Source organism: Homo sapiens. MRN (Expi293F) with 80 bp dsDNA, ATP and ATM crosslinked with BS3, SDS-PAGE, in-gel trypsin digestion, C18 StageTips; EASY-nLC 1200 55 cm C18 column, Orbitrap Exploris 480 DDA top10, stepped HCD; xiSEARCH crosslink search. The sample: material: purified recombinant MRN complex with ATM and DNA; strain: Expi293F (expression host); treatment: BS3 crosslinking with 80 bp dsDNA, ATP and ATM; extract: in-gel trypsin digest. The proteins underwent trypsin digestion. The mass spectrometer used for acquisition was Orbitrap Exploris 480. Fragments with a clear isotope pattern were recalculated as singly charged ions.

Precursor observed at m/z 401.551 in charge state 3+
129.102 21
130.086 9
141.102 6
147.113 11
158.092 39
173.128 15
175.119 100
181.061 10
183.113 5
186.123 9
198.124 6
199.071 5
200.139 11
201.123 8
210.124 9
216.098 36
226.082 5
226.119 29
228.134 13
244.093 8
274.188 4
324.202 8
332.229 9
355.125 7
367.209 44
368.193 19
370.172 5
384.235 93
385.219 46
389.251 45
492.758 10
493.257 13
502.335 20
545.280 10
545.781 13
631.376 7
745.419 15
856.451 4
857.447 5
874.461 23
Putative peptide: ISQENEIGK[+57.0215]K
Reliability: 90%
PTMs: carbamidomethylation on K9 | Elemental formula: C50H87N15O19 | Bond coverage: 9 of 9 | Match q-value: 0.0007 | Source protein: Nibrin (NBN, O60934) | Residues: 614-623 | Taxon: Homo sapiens | Precursor neutral mass: 1201.631 Da | Residues whose order the peaks leave open: none
Interpreted peaks:
ion	m/z
y1-H2O	129.102
y1-NH3	130.086
y1	147.113
a2	173.128
b2-H2O	183.113
b2	201.123
y2	332.229
y3	389.251
y8-H2O²⁺	492.758
y4	502.335
y9²⁺	545.280
y9²⁺ M+1	545.781
y5	631.376
y6	745.419
y7-H2O	856.451
y7-H2O M+1	857.447
y7	874.461